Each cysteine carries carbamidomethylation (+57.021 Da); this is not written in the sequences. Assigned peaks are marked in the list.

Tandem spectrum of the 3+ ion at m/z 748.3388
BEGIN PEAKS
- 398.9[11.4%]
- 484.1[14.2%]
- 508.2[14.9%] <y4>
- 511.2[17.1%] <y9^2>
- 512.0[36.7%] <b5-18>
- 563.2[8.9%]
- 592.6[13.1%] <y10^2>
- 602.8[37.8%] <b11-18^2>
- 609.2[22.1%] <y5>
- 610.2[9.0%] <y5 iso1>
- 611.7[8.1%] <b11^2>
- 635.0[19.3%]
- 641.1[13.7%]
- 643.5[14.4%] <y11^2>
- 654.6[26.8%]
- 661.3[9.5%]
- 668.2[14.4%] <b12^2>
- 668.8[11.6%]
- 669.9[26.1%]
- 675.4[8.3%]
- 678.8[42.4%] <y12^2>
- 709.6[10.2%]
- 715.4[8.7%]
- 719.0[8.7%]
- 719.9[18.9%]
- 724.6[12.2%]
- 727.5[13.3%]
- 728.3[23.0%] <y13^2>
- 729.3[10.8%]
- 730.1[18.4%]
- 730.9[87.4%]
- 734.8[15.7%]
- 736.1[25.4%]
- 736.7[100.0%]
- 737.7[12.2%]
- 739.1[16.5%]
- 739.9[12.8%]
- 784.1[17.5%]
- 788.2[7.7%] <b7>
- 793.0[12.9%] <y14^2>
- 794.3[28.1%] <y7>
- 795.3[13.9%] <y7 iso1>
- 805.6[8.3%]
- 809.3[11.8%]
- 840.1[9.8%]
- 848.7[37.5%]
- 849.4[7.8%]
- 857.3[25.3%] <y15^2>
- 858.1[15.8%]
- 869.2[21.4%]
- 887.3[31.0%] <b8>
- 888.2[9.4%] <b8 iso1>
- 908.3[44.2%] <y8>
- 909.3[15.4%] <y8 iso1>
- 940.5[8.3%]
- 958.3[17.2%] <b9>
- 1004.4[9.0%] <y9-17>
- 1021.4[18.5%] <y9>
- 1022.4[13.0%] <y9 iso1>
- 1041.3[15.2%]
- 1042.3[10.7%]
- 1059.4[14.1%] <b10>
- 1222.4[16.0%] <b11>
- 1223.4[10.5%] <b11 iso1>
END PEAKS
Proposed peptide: EGDDIEEVATYINGQTDM[+15.9949]VK
Reliability: 0.99
Formula: C93H147N23O39S
Theoretical neutral mass: 2241.9947 Da
Mass error: -0.1 ppm
Organism: Vibrio cholerae
Order not fixed by the main ion series: E1-I5, G14-Q15, D17-K20

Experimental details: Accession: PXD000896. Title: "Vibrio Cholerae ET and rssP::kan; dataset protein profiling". The sample was taken from Vibrio cholerae. Sample conditions: strain: N16961 (El Tor O1); material: culture supernatant; genotype: rssP::kan (rhombosortase VC1981 insertion mutant); medium: LB broth; fraction: gel segment 10. Proteins were cut into peptides with trypsin. Instrument | LTQ Orbitrap Velos. MS2 resolution: low (0.5 m/z tolerance).